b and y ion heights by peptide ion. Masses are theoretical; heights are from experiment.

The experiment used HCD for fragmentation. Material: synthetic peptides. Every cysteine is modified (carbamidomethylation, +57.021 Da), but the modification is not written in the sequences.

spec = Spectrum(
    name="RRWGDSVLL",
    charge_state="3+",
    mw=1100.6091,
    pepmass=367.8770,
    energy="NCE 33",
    mass=[132.102, 157.108, 245.186, 278.659, 313.210, 336.172, 379.688, 429.222, 485.764, 671.337, 758.369, 857.438],
    int=[26, 1, 4, 1, 1, 100, 54, 12, 2, 1, 4, 3],
    label=["y1", "b2^2", "y2", "b4^2", "b2", "b5^2", "b6^2", "b7^2", "b8^2", "b5", "b6", "b7"]
)

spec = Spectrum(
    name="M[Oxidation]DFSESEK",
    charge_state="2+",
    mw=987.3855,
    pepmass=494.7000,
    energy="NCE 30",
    mass=[147.113, 263.070, 276.155, 363.187, 363.669, 410.138, 492.230, 579.262, 726.330, 841.357],
    int=[48, 36, 13, 38, 4, 18, 24, 100, 72, 50],
    label=["y1", "b2", "y2", "y3", "y6^2", "b3", "y4", "y5", "y6", "y7"]
)

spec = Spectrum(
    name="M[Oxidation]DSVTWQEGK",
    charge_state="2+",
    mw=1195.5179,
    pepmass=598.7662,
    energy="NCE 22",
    mass=[147.113, 204.134, 263.070, 333.177, 350.102, 374.685, 424.219, 449.170, 461.235, 467.735, 550.218, 647.315, 736.297, 748.362, 847.431, 864.356, 934.463, 993.398, 1049.490],
    int=[4, 23, 70, 23, 25, 2, 1, 19, 29, 1, 14, 42, 5, 100, 36, 6, 50, 8, 12],
    label=["y1", "y2", "b2", "y3", "b3", "y6^2", "y7^2", "b4", "y4", "y8^2", "b5", "y5", "b6", "y6", "y7", "b7", "y8", "b8", "y9"]
)

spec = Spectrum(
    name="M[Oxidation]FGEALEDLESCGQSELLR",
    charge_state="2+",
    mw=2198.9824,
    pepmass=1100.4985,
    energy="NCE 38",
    mass=[175.119, 288.203, 295.111, 352.133, 401.287, 481.175, 530.330, 552.212, 617.362, 646.319, 745.420, 802.442, 962.472, 1049.504, 1178.547, 1291.631, 1406.658, 1535.701, 1648.785, 1719.822],
    int=[52, 15, 81, 39, 31, 28, 8, 12, 27, 14, 5, 36, 32, 100, 59, 67, 51, 38, 20, 8],
    label=["y1", "y2", "b2", "b3", "y3", "b4", "y4", "b5", "y5", "y11^2", "y6", "y7", "y8", "y9", "y10", "y11", "y12", "y13", "y14", "y15"]
)

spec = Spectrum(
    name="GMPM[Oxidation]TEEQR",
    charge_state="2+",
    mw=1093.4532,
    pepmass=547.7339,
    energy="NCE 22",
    mass=[175.119, 189.069, 286.122, 303.178, 432.220, 433.157, 453.703, 519.223, 534.205, 561.263, 662.310, 792.290, 809.346, 906.399, 920.349],
    int=[1, 2, 1, 1, 1, 1, 100, 1, 1, 1, 1, 1, 1, 9, 1],
    label=["y1", "b2", "b3", "y2", "y3", "b4", "y7^2", "y8^2", "b5", "y4", "y5", "b7", "y6", "y7", "b8"]
)

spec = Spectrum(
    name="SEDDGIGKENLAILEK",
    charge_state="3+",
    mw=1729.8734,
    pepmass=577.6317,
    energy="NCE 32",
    mass=[147.113, 217.082, 251.665, 276.155, 332.109, 389.239, 447.136, 466.204, 502.324, 504.157, 523.225, 529.316, 557.827, 573.361, 579.767, 614.369, 617.241, 642.880, 686.445, 700.393, 757.907, 800.488, 822.428, 929.530, 931.400, 1045.443, 1057.625, 1114.647, 1229.564],
    int=[27, 74, 1, 28, 14, 43, 5, 2, 21, 2, 1, 8, 46, 31, 1, 11, 2, 50, 9, 36, 100, 15, 9, 28, 2, 6, 5, 27, 1],
    label=["y1", "b2", "y4^2", "y2", "b3", "y3", "b4", "b9^2", "y4", "b5", "b10^2", "y9^2", "y10^2", "y5", "b11^2", "y11^2", "b6", "y12^2", "y6", "y13^2", "y14^2", "y7", "y15^2", "y8", "b9", "b10", "y9", "y10", "b12"]
)